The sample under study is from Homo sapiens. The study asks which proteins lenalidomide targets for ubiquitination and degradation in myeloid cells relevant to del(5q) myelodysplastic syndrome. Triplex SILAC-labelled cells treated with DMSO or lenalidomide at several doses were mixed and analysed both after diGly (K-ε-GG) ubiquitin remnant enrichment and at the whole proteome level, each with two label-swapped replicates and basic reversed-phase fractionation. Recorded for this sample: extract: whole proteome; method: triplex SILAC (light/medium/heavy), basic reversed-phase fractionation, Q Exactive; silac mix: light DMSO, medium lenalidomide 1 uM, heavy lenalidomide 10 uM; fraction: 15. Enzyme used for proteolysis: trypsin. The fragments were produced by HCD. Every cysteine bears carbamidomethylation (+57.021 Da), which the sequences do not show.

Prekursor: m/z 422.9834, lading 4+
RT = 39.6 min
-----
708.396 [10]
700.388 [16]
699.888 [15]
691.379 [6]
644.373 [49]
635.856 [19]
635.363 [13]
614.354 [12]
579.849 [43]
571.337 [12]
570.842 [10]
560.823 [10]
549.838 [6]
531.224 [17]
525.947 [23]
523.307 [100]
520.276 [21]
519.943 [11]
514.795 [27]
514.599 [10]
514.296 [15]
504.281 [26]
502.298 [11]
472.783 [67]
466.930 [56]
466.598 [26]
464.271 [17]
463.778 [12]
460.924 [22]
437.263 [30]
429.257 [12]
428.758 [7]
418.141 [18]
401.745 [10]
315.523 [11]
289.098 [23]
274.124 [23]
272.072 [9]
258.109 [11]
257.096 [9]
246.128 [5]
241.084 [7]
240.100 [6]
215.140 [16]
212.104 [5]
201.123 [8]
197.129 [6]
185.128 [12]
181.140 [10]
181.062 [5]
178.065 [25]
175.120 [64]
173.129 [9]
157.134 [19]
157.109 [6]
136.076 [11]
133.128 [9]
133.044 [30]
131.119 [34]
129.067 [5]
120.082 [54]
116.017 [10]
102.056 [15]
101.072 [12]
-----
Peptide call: ICQELTAAARPFRR - firm
Calculated monoisotopic mass: 1687.8940 Da; Precursor mass error: +6.2 ppm; Protein: Threonine--tRNA ligase, mitochondrial (TARS2, Q9BW92); Protein positions: 184-197; Species: Homo sapiens
What each peak is: imm. Q = 101.07 | imm. E = 102.06 | imm. F = 120.08 | imm. C(cam) = 133.04 | y1-H2O = 157.11 | y1 = 175.12 | internal-LT-H2O = 197.13 | internal-LT = 215.14 | internal-QE-H2O = 240.10 | a2 = 246.13 | internal-QE = 258.11 | b2 = 274.12 | internal-CQ = 289.10 | y8+++ = 315.52 | y6++ = 401.75 | internal-CQE = 418.14 | y7++ = 437.26 | y8-NH3++ = 464.27 | y8++ = 472.78 | y9-H2O++ = 514.30 | y9-NH3++ = 514.80 | y9++ = 523.31 | y13+++ = 525.95 | b4 = 531.22 | y10-H2O++ = 570.84 | y10-NH3++ = 571.34 | y10++ = 579.85 | y11-H2O++ = 635.36 | y11-NH3++ = 635.86 | y11++ = 644.37 | y12-NH3++ = 699.89 | y12-NH3++ iso1 = 700.39 | y12++ = 708.40